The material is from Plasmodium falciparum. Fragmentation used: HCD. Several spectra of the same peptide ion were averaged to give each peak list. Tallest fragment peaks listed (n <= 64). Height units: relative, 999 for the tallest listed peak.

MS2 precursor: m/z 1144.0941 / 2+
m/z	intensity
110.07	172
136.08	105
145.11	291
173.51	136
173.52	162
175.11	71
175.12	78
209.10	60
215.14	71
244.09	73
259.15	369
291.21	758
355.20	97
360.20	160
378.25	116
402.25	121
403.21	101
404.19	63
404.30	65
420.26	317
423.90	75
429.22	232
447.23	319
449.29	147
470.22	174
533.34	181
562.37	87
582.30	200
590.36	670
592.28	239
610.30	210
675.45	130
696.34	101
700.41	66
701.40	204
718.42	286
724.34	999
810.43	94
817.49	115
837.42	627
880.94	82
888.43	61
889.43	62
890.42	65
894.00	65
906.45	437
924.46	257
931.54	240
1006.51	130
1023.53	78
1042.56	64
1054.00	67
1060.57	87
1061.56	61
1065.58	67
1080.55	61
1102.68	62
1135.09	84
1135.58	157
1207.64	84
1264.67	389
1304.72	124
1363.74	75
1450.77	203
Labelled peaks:
| m/z | ion |
|---|---|
| 291.21 | y1 +K(itraq4) |
| 420.26 | y2 +E |
| 533.34 | y3 +L |
| 590.36 | y4 +G |
| 718.42 | y5 +Q |
| 817.49 | y6 +V |
| 931.54 | y7 +N |
| 1060.57 | y8 +E |
| 1207.64 | y9 +F |
| 1264.67 | y10 +G |
| 1363.74 | y11 +V |
| 1450.77 | y12 +S |
| 259.15 | b1 +(itraq4)-N |
| 360.20 | b2 +T |
| 447.23 | b3 +S |
| 610.30 | b4 +Y |
| 724.34 | b5 +N |
| 837.42 | b6 +L |
| 924.46 | b7 +S |
| 1023.53 | b8 +V |
| 1080.55 | b9 +G |
| 402.25 | y2-18 |
| 700.41 | y5-18 |
| 701.40 | y5-17 |
| 1042.56 | y8-18 |
| 429.22 | b3-18 |
| 592.28 | b4-18 |
| 906.45 | b7-18 |
| 582.30 | a4 |
| 696.34 | a5 |
| 1135.09 | p-18^2+ |
| 1135.58 | p-17^2+ |
| 244.09 | EN internal |
| 136.08 | Imm-Y |
| 145.11 | intact tag |
| 1061.56 | y8 isotope |
ID: (itraq4)-NTSYNLSVGFENVQGLEK(itraq4)
P(correct): 99%
Lower-ranked matches: none
PTMs: an iTRAQ 4-plex tag on the N-terminus and an iTRAQ 4-plex tag on K18
Monoisotopic mass: 2286.1736 Da
Share of listed intensity explained: 77%
Bond coverage: 17 of 17
Order not shown by the fragments: none